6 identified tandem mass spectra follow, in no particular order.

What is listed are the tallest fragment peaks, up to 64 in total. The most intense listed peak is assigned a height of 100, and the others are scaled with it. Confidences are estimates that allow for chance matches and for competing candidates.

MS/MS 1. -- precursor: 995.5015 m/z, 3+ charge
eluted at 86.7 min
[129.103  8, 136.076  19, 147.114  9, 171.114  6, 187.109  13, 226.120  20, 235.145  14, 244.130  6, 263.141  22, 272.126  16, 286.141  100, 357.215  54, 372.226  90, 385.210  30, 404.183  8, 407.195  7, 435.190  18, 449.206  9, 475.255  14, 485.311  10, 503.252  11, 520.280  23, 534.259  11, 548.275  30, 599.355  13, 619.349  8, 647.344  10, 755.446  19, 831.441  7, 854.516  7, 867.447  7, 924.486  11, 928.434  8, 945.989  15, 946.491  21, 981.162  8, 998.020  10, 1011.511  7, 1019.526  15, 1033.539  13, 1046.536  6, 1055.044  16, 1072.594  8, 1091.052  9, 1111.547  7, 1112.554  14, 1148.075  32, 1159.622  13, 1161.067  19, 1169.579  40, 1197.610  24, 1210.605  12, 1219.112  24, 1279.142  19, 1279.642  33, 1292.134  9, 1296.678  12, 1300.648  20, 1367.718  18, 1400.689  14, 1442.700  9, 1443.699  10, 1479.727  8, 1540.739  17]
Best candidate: LGDVYVNDAFGTAHR(cit)AHSSMVGVNLPQK
Probability: 0.99
Other candidates: none in contention
Modified residues: citrullination on R15
Matched intensity: 75%
Protein match: Phosphoglycerate kinase 1 (PGK1, P00558)
Residues: 157-184
Neutral mass: 2983.483 Da
Residues the ladder does not order: L1-G2, G11-A13, H14-R15, S19-M20, G22-V23, P26-Q27
Peak annotations: 129.103 [y1-H2O], 136.076 [Y immonium], 147.114 [y1], 171.114 [b2], 226.120 [int(PQ)], 235.145 [int(VY-CO)], 263.141 [int(VY)], 272.126 [int(GDV)], 286.141 [b3], 357.215 [a4], 372.226 [y3], 385.210 [b4], 435.190 [int(GDVY)], 485.311 [y4], 503.252 [int(HR(cit)AH)], 520.280 [a5], 548.275 [b5], 599.355 [y5], 619.349 [a6], 647.344 [b6], 755.446 [y7], 831.441 [y15²⁺], 854.516 [y8], 945.989 [y18²⁺], 946.491 [y18²⁺ M+1], 1019.526 [y19²⁺], 1046.536 [y20-NH3²⁺], 1055.044 [y20²⁺], 1072.594 [y10], 1112.554 [y21²⁺], 1159.622 [y11], 1161.067 [y22-NH3²⁺], 1169.579 [y22²⁺], 1210.605 [y23-NH3²⁺], 1219.112 [y23²⁺], 1279.642 [y12-NH3], 1292.134 [y24-NH3²⁺], 1296.678 [y12], 1300.648 [y24²⁺], 1367.718 [y13]

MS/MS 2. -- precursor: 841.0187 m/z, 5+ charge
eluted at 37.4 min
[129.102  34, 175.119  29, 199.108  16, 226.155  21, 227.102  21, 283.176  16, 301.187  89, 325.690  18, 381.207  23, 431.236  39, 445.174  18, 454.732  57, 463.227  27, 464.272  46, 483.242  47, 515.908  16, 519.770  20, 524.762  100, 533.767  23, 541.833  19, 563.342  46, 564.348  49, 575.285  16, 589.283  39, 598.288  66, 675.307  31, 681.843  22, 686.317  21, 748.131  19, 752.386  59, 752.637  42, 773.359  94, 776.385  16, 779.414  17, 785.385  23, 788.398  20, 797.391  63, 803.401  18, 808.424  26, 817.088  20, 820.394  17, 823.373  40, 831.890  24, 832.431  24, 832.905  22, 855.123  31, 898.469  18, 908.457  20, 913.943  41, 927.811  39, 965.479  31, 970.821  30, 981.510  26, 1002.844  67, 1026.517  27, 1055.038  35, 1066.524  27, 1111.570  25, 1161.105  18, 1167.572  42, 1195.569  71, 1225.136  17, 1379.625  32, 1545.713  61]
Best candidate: ARVHVSEEGTEPEAM(ox)LQVLGPKPALPAGTEDTAKEDAANR
Probability: 0.90
Other candidates: none in contention
Modified residues: oxidation on M15
Matched intensity: 66%
Protein match: Gelsolin (GSN, P06396)
Residues: 256-295
Neutral mass: 4200.057 Da
Residues the ladder does not order: A1-H4, P12-L16, P21-K22, P23-L25, P26-A33, E35-D36, A37-N39
Peak annotations: 175.119 [y1], 199.108 [int(EP-CO)], 226.155 [int(PK)], 227.102 [int(EP)], 283.176 [int(GPK)], 301.187 [int(TAK)], 325.690 [b6²⁺], 381.207 [b7-H2O²⁺], 431.236 [y4], 445.174 [int(PEAM(ox))], 454.732 [b8²⁺], 464.272 [b4], 483.242 [b9²⁺], 515.908 [y15³⁺], 524.762 [b10-H2O²⁺], 533.767 [b10²⁺], 563.342 [b5], 589.283 [b11-H2O²⁺], 598.288 [b11²⁺], 675.307 [y6], 686.317 [int(PEAM(ox)LQ)], 773.359 [y15²⁺], 779.414 [b7], 785.385 [y7-H2O], 803.401 [y7], 817.088 [y24³⁺], 908.457 [b8], 913.943 [y18²⁺], 965.479 [b9], 1002.844 [y29³⁺], 1026.517 [y20²⁺], 1055.038 [y21²⁺], 1066.524 [b10], 1111.570 [y22²⁺], 1161.105 [y23²⁺], 1167.572 [a11], 1195.569 [b11], 1225.136 [y24²⁺], 1545.713 [y15]

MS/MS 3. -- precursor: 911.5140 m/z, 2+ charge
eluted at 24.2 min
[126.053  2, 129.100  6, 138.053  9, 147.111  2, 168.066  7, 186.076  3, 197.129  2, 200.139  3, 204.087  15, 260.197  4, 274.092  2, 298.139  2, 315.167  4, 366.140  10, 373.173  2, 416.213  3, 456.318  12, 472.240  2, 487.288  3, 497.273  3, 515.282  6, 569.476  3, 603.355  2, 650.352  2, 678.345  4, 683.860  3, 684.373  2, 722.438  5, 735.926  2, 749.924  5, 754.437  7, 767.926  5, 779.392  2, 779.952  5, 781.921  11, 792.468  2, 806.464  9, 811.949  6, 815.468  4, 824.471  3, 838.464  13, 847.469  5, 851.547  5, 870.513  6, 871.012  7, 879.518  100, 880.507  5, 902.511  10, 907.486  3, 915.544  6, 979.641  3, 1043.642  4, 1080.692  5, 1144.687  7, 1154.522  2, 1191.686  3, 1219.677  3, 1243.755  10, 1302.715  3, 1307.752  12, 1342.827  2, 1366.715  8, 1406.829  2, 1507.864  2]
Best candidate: AKDTVYTKGRVM(ox)PVLK
Probability: 0.98
Other candidates: none in contention
Modified residues: oxidation on M12
Matched intensity: 71%
Protein match: Beta-casein (CSN2, P05814)
Residues: 104-119
Neutral mass: 1821.013 Da
Residues the ladder does not order: A1-K2, G9-V11, P13-V14
Peak annotations: 147.111 [y1], 200.139 [b2], 260.197 [y2], 298.139 [b3-NH3], 315.167 [b3], 416.213 [b4], 456.318 [y4], 487.288 [a5], 497.273 [b5-H2O], 515.282 [b5], 603.355 [y5], 650.352 [a6], 678.345 [b6], 683.860 [b12²⁺], 722.438 [y13-CH4SO²⁺], 754.437 [y13²⁺], 779.392 [b7], 779.952 [y14-CH4SO²⁺], 781.921 [b14²⁺], 811.949 [y14²⁺], 838.464 [b15²⁺], 851.547 [y8-CH4SO], 879.518 [precursor-CH4SO²⁺], 902.511 [precursor-H2O²⁺], 907.486 [b8], 915.544 [y8], 979.641 [y9-CH4SO], 1043.642 [y9], 1080.692 [y10-CH4SO], 1144.687 [y10], 1191.686 [a11], 1219.677 [b11], 1243.755 [y11-CH4SO], 1302.715 [b12-CH4SO], 1307.752 [y11], 1342.827 [y12-CH4SO], 1366.715 [b12], 1406.829 [y12], 1507.864 [y13]

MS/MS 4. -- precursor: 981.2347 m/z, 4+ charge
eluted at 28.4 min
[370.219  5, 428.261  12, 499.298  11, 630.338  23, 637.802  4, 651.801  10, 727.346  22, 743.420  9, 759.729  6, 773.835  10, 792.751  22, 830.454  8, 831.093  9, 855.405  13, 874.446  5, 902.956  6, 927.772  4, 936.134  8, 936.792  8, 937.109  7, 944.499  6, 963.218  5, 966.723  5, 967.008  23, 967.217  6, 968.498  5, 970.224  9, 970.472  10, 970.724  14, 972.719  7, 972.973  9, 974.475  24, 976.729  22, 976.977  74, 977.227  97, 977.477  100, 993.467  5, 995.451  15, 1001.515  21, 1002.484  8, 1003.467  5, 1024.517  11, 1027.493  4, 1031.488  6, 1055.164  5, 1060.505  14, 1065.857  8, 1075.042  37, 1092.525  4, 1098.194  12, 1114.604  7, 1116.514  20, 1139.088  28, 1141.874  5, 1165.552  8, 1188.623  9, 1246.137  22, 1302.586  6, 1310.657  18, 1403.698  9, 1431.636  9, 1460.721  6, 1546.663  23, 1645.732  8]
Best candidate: GGVRGGQDQFNWEDVKTDKQRENYLGNSLMAPVGR
Probability: 0.99
Other candidates: none in contention
Modified residues: none
Matched intensity: 87%
Protein match: Multiple myeloma tumor-associated protein 2 (MMTAG2, Q9BU76)
Residues: 7-41
Neutral mass: 3920.910 Da
Residues the ladder does not order: G1-R4, G5-D8, Q20-Y24, P32-R35
Peak annotations: 370.219 [b4], 428.261 [y4], 499.298 [y5], 630.338 [y6], 651.801 [b12²⁺], 727.346 [b8], 743.420 [y7], 759.729 [y20³⁺], 773.835 [b14²⁺], 792.751 [y21³⁺], 830.454 [y8], 831.093 [y22³⁺], 855.405 [b9], 902.956 [y16²⁺], 936.134 [y24³⁺], 944.499 [y9], 967.008 [y17²⁺], 974.475 [b25³⁺], 976.729 [precursor-H2O⁴⁺], 976.977 [precursor-NH3⁴⁺], 977.227 [precursor-NH3⁴⁺ M+1], 977.477 [precursor-NH3⁴⁺ M+2], 993.467 [b26³⁺], 995.451 [b18²⁺], 1001.515 [y10], 1024.517 [y18²⁺], 1031.488 [b27³⁺], 1060.505 [b28³⁺], 1065.857 [y27³⁺], 1075.042 [y19²⁺], 1098.194 [b29³⁺], 1114.604 [y11], 1116.514 [b11], 1139.088 [y20²⁺], 1141.874 [b30³⁺], 1165.552 [b31³⁺], 1188.623 [y21²⁺], 1246.137 [y22²⁺], 1302.586 [b12], 1310.657 [y23²⁺], 1403.698 [y24²⁺], 1431.636 [b13], 1460.721 [y25²⁺], 1546.663 [b14], 1645.732 [b15]

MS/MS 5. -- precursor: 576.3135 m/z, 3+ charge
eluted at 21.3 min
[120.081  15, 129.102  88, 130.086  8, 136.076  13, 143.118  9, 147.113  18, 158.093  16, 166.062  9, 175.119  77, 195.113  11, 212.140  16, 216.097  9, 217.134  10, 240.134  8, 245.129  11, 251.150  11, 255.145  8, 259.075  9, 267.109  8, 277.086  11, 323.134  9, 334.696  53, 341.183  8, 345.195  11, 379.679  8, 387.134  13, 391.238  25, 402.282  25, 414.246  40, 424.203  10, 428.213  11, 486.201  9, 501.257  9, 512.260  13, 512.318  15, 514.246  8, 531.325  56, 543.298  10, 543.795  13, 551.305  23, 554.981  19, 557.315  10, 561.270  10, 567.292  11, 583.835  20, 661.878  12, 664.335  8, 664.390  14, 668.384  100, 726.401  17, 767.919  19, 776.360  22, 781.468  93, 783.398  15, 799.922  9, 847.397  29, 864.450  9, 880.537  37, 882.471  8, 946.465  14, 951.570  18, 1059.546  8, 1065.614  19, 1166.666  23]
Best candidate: KM(ox)EGVTNAVLHEVKR
Probability: 0.99
Other candidates: none in contention
Modified residues: oxidation on M2
Matched intensity: 65%
Protein match: Alpha-ketoglutarate-dependent dioxygenase FTO (FTO, Q9C0B1)
Residues: 409-423
Neutral mass: 1725.919 Da
Residues the ladder does not order: G4-V5, V13-K14
Peak annotations: 158.093 [y1-NH3], 175.119 [y1], 212.140 [b2-CH4SO], 216.097 [int(TN)], 251.150 [int(LH)], 259.075 [int(M(ox)E-H2O)], 267.109 [int(HE)], 277.086 [int(M(ox)E)], 334.696 [y5²⁺], 341.183 [b3-CH4SO], 379.679 [b7-H2O²⁺], 391.238 [y6²⁺], 402.282 [y3], 424.203 [b8²⁺], 531.325 [y4], 554.981 [precursor-CH4SO³⁺], 561.270 [b5], 583.835 [y10²⁺], 661.878 [y12²⁺], 668.384 [y5], 726.401 [y13²⁺], 767.919 [y14-CH4SO²⁺], 776.360 [b7], 781.468 [y6], 783.398 [b8-CH4SO], 799.922 [y14²⁺], 847.397 [b8], 880.537 [y7], 882.471 [b9-CH4SO], 946.465 [b9], 951.570 [y8], 1059.546 [b10], 1065.614 [y9], 1166.666 [y10]

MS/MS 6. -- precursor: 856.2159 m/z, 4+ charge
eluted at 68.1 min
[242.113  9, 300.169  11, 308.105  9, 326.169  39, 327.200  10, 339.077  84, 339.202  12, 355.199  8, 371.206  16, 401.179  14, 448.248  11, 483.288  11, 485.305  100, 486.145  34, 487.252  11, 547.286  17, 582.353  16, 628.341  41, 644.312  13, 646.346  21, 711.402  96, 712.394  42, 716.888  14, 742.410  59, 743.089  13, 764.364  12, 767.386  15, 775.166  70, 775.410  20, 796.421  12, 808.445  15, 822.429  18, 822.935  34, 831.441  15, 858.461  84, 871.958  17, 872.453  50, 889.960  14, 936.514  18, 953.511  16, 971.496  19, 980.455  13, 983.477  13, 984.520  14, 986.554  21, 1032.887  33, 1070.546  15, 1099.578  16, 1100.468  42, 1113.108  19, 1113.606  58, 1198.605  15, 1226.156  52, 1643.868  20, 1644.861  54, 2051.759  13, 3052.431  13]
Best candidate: VPEPGYTKVPEPGSIKVPDQGFIKFPEPGAIK
Probability: 0.90
Other candidates: none in contention
Modified residues: none
Matched intensity: 50%
Protein match: Small proline-rich protein 3 (SPRR3, Q9UBC9)
Residues: 101-132
Neutral mass: 3420.834 Da
Residues the ladder does not order: V1-E3, P4-K8, P10-E11, P12-K16, P18-I23, P26-E27, P28-K32
Peak annotations: 242.113 [int(PGS)], 326.169 [b3], 339.202 [int(PGAI)], 483.288 [int(PGSIK)], 485.305 [y5], 547.286 [int(PGYTK)], 582.353 [int(PGSIKV)], 646.346 [int(PGYTKV)], 711.402 [y7], 742.410 [y21³⁺], 767.386 [b15-H2O²⁺], 822.429 [y15²⁺], 822.935 [y15²⁺ M+1], 831.441 [b16-H2O²⁺], 858.461 [y8], 871.958 [y16²⁺], 872.453 [b8], 953.511 [b9-H2O], 986.554 [y9], 1032.887 [y29³⁺], 1113.108 [y21²⁺], 1226.156 [y23²⁺], 1643.868 [y15]

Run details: The origin of the sample is Homo sapiens. Proteolysis: trypsin. Precursors were fragmented using HCD.